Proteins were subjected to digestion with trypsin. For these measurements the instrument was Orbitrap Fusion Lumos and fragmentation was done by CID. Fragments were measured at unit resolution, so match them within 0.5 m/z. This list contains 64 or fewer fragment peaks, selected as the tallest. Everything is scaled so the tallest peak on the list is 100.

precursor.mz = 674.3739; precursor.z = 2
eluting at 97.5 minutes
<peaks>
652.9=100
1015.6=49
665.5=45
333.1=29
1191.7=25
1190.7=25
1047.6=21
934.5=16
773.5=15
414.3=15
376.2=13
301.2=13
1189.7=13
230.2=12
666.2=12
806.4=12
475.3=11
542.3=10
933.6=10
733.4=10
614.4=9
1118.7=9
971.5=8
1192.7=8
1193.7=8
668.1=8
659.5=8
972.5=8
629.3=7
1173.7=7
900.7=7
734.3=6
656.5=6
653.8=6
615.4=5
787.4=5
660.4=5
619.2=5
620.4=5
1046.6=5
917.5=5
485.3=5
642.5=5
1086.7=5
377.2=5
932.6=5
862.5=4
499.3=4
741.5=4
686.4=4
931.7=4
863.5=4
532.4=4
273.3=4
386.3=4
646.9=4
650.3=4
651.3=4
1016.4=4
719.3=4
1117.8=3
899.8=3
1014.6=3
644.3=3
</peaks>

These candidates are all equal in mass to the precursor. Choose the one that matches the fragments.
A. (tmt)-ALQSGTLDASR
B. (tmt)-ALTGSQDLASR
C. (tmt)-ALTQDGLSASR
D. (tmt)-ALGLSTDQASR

Pick A, (tmt)-ALQSGTLDASR. Matching the b and y ions to the spectrum gives 15 for A, 10 for B, 8 for C and 8 for D.

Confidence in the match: 99%
Annotated peaks:
a(1): 273.3
b(1): 301.2
y(3): 333.1
a(2): 386.3
b(2): 414.3
b(3): 542.3
b(4): 629.3
y(6)-H2O: 644.3
parent-H2O++: 665.5
parent-NH3++: 666.2
b(5): 686.4
y(7): 719.3
b(6): 787.4
y(8): 806.4
y(9): 934.5
b(8): 1015.6
b(8) M+1: 1016.4
y(10): 1047.6
b(9): 1086.7
b(10): 1173.7